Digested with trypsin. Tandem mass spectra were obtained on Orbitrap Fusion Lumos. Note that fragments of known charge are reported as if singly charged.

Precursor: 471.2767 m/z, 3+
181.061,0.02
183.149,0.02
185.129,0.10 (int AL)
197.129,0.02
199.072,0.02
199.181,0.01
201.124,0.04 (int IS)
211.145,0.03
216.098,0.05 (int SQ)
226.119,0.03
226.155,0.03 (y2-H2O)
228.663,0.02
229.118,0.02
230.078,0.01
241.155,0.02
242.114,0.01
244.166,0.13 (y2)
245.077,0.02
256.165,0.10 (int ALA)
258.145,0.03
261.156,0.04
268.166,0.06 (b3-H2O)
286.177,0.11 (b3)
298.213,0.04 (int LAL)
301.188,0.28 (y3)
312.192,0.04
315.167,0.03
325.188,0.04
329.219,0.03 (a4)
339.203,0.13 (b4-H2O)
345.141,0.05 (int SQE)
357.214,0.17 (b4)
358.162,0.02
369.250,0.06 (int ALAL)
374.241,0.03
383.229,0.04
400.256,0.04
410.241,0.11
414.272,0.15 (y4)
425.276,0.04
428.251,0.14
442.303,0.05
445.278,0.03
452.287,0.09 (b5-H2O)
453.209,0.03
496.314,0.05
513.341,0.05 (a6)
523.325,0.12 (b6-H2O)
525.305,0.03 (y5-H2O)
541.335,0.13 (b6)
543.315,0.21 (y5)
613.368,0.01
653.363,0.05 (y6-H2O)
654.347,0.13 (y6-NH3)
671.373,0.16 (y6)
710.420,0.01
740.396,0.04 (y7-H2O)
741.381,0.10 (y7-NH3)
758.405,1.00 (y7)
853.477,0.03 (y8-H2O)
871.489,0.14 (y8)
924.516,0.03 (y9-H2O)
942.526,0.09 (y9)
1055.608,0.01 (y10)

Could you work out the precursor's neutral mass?
Taking the proton mass 1.00728 off the m/z and then multiplying by 3 gives 1410.808 Da.

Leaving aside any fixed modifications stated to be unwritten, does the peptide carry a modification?
No modification to report.

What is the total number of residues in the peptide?
14 residues.

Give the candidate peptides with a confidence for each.
TALALAISQELGPK
ID confidence: 99%

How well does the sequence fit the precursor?
With a calculated m/z of 471.2767, the error comes to 0.0 ppm.

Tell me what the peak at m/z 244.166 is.
Identity of m/z 244.166: y2 - the last 2 residues (PK), charge 1+.

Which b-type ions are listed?
b3, b4 and b6.

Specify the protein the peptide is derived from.
RuvB-like protein 1 (RVB1, Q03940), residues 86 to 99.